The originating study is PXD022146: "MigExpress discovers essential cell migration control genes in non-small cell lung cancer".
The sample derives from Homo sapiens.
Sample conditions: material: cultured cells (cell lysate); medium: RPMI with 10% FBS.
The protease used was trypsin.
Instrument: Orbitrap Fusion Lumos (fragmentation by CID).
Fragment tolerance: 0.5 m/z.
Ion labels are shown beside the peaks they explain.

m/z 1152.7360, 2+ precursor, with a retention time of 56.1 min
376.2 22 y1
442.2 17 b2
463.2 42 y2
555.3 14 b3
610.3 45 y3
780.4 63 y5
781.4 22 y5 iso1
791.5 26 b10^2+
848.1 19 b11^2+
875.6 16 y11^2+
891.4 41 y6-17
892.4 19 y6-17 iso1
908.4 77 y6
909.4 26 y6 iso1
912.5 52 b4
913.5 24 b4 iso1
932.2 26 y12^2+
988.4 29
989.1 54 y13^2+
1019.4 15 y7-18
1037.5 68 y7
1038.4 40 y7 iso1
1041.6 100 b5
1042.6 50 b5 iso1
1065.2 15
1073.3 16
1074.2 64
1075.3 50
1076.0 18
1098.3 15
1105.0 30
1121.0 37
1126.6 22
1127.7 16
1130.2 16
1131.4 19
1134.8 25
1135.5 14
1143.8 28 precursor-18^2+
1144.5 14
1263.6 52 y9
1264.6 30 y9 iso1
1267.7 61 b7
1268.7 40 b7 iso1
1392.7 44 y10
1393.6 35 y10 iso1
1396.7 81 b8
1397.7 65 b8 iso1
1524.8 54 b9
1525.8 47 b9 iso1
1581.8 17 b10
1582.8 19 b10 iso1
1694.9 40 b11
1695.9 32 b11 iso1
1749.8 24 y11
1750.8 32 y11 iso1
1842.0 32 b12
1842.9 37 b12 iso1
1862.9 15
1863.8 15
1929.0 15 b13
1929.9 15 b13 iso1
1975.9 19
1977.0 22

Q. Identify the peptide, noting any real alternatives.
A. (tmt)-VLLK(tmt)EILEQGLFSK(tmt) - high, 99%

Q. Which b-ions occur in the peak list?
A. b2, b3, b4, b5, b7, b8, b9, b10, b11, b12 and b13.

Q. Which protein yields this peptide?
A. Protein HTATIP2 (HTATIP2, Q9BUP3), residues 33 to 46.